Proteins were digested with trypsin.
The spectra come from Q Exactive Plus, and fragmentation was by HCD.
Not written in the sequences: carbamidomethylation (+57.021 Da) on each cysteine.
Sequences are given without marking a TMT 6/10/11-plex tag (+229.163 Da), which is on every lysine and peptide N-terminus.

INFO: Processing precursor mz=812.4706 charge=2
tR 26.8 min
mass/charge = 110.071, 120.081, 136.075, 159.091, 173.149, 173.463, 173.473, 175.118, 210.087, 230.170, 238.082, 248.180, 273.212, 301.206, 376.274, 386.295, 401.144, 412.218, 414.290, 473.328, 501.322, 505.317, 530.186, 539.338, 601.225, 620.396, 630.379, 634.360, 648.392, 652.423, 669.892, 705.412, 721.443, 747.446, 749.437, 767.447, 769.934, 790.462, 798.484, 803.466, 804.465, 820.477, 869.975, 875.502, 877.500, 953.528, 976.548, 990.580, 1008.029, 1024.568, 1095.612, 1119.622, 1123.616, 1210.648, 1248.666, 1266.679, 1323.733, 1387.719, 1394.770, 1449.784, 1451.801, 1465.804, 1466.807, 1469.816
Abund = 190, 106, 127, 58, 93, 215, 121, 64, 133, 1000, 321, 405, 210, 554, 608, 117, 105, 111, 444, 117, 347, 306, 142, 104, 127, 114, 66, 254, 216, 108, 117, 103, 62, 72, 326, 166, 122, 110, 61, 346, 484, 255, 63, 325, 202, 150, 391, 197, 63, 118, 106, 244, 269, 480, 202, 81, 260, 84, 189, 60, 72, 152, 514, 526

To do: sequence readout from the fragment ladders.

The precursor has m/z 812.4706 and charge 2+, which gives a neutral mass of 1622.927 Da.

Reading from the C-terminal end, the y series starts at water plus a proton (19.018):
y1 376.274: +357.256 = K(+229.16)
y2 505.317: +129.043 = E
y3 634.360: +129.043 = E
y4 747.446: +113.086 = L/I
y5 804.465: +57.019 = G
y6 875.502: +71.037 = A
y7 976.548: +101.046 = T
y8 1123.616: +147.068 = F
y9 1210.648: +87.032 = S
y10 1323.733: +113.085 = L/I
Intact peptide (MH+) less the final y ion: 300.20 = A with the terminal +229.16

Beginning at a proton (1.007), read the b ions from the N-terminus:
b1 301.206: +300.199 = A with the terminal +229.16
b2 414.290: +113.084 = L/I
b3 501.322: +87.032 = S
b4 648.392: +147.070 = F
b5 749.437: +101.045 = T
b6 820.477: +71.040 = A
b7 877.500: +57.023 = G
b8 990.580: +113.080 = L/I
b9 1119.622: +129.042 = E
b10 1248.666: +129.044 = E
Taking water and the last b ion from MH+ leaves 357.26 = K(+229.16)

The matched sequence, ALSFTAGLEEK, has a theoretical mass of 1622.929 Da. The steps do not tell L from I, so the letters chosen there are not shown by the ladders.

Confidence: secure
Assignments: 230.170 [cleaved tag], 376.274 [y_1], 301.206 [b_1], 804.465 [y_5], 1210.648 [y_9], 414.290 [b_2], 976.548 [y_7], 501.322 [b_3], 803.466 [precursor-H2O^2+], 749.437 [b_5], 875.502 [y_6], 505.317 [y_2], 1123.616 [y_8], 1323.733 [y_10], 820.477 [b_6], 634.360 [y_3], 1119.622 [b_9], 648.392 [b_4], 273.212 [a_1], 877.500 [b_7], 1248.666 [b_10], 990.580 [b_8], 473.328 [a_3], 386.295 [a_2], 620.396 [a_4], 120.081 [imm F], 747.446 [y_4], 630.379 [b_4-H2O], 721.443 [a_5]